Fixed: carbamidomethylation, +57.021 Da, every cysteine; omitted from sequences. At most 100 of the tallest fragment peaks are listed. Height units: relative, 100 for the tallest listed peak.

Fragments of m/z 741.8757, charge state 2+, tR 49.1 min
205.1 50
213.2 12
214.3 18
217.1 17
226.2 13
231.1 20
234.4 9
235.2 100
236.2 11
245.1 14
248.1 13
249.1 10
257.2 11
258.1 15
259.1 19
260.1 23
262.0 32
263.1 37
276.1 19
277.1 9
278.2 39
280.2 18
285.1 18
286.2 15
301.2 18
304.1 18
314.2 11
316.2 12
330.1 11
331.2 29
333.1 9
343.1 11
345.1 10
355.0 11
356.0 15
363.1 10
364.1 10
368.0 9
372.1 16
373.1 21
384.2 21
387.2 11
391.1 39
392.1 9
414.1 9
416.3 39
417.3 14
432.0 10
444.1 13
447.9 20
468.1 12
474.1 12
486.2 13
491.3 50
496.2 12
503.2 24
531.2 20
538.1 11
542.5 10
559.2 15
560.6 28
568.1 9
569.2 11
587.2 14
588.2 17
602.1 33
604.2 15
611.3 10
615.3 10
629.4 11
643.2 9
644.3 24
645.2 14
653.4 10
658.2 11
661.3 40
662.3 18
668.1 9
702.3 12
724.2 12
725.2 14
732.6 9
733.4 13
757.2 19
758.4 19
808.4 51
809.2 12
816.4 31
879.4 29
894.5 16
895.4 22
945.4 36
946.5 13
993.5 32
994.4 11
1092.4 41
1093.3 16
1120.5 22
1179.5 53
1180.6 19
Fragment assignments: 278.2 y2 +MK, 491.3 y4 +NV, 661.3 y6 +GI, 808.4 y7 +F, 993.5 y9 +NA, 1179.5 y11 +GE, 205.1 b2 +FG, 304.1 b3 +V, 260.1 y2-H2O, 644.3 y6-NH3, 343.1 b4-H2O, 587.2 b6-NH3, 276.1 a3, 604.2 b6 or y5, 879.4 b9 or y8, 662.3 y6 isotope, 809.2 y7 isotope, 994.4 y9 isotope, 1180.6 y11 isotope
Best hit: FGVGENAFGINVMK
Estimated confidence: 99%
Mods: none
Calculated mass: 1481.7337 Da
Precursor error: +2.1 ppm
Share of listed intensity explained: 27%
Cleavages seen: 7 of 13
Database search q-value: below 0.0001
From protein: Chemotaxis protein CheV (cheV, P37599)
Location: 22-35
Species: Bacillus subtilis
Order not fixed by the main ion series: F1-G2, G4-E5, N6-A7, G9-I10, N11-V12, M13-K14

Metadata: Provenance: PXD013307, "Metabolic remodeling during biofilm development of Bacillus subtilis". Organism: Bacillus subtilis subsp. subtilis NCIB 3610 = ATCC 6051 = DSM 10. Experimental condition: strain: NCIB 3610; material: pellicle biofilm cells; time: 28 h. Cleaved with trypsin. The method of fragmentation was HCD. MS2 resolution: low (0.5 m/z tolerance).